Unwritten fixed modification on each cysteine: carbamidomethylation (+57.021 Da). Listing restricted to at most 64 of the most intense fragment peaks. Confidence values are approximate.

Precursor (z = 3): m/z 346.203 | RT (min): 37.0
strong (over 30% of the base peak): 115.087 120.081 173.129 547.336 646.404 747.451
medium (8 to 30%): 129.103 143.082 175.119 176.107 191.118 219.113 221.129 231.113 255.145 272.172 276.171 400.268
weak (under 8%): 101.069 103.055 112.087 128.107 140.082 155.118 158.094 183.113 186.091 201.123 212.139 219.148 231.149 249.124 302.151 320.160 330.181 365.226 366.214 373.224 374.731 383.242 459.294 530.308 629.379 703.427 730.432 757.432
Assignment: AAFTVFKPR, confident, 99%
Modifications: none | Calculated mass: 1035.5866 Da | Explained intensity: 87% | Bond coverage: 7 of 8 | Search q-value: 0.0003 | Protein match: Protease 2 (ptrB, S5ZKZ4) | Location: 293-301 | Residues whose order the peaks leave open: none
Fragment matches: 120.081 imm(F) | 547.336 y4 | 646.404 y5 | 747.451 y6 | 115.087 a2 | 173.129 int TV-28 | 272.172 y2 | 191.118 int AF-28 | 400.268 y3 | 221.129 int FT-28 | 255.145 y2-17 | 175.119 y1 | 231.113 int FT-18 | 219.113 int AF | 143.082 b2 | 276.171 int FK | 249.124 int FT | 201.123 int TV | 302.151 int AFT-18 | 158.094 y1-17 | 730.432 y6-17 | 530.308 y4-17 | 320.160 int AFT | 383.242 y3-17 | 629.379 y5-17 | 365.226 y6-18^2 | 183.113 int TV-18 | 112.087 imm(R-17) | 373.224 int FKP

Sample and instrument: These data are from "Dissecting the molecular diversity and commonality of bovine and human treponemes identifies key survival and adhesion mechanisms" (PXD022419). Conditions of this sample: organism: Treponema pedis; material: cell pellet. The sample was digested using trypsin. Spectrometer: Q Exactive.